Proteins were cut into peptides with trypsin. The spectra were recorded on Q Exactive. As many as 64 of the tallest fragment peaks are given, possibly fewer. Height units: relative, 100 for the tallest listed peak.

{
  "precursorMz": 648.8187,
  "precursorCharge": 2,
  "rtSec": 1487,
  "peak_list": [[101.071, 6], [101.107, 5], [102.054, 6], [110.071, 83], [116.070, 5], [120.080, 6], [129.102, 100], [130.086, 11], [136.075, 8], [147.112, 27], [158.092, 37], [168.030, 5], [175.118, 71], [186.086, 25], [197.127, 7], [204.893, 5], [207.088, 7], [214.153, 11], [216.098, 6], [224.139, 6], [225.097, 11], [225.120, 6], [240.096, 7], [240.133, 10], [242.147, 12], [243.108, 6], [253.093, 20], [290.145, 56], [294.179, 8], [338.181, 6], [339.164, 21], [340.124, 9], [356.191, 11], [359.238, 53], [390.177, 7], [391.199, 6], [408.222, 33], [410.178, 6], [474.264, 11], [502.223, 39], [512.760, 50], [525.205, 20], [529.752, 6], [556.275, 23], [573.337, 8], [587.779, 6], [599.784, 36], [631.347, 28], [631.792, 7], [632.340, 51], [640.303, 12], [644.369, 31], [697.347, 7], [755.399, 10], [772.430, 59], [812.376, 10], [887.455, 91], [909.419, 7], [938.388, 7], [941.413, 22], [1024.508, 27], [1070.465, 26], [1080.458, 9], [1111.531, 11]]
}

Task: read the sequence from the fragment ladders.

A neutral mass of 1295.623 Da follows from the precursor at m/z 648.8187 with charge 2+.

The y ions, taken from the C-terminus, build up from water plus a proton (19.018):
y1 175.118: +156.100 = R
y3 359.238: +184.120 = possibly A + L/I
y4 474.264: +115.026 = D
y5 573.337: +99.073 = V
y6 644.369: +71.032 = A
y7 772.430: +128.061 = Q
y8 887.455: +115.025 = D
y9 1024.508: +137.053 = H
y10 1111.531: +87.023 = S
From the last y ion up to MH+: 185.10 = possibly A + N, or G + K, or G + Q

Stepping through the b ions from the N-terminus, beginning from a proton (1.007):
b2 186.086: +185.079 = possibly A + N, or G + Q
b4 410.178: +224.092 = possibly H + S
b5 525.205: +115.027 = D
b ion 938.388: +413.183 = unidentified residues
Between the last b ion and the whole peptide (MH+ - H2O): 340.23 = unidentified residues

From these steps alone: [gap 185.079]SHDQAVD[gap 184.120]R.

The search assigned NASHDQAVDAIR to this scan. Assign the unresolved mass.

185.079 Da is NA, whose residues add up to 185.080.
184.120 Da is AI, whose residues add up to 184.121.
The whole peptide comes to 1295.622 Da, against 1295.623 measured.

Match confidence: 0.99
Assignments: 101.071: imm Q, 110.071: imm H, 158.092: a2, 175.118: y1, 186.086: b2, 207.088: int SH-H2O, 225.097: int SH, 253.093: int HD, 340.124: int SHD, 359.238: y3, 410.178: b4, 474.264: y4, 512.760: y9 2+, 525.205: b5, 556.275: y10 2+, 573.337: y5, 640.303: parent-NH3 2+, 644.369: y6, 755.399: y7-NH3, 772.430: y7, 887.455: y8, 938.388: b9, 1024.508: y9, 1111.531: y10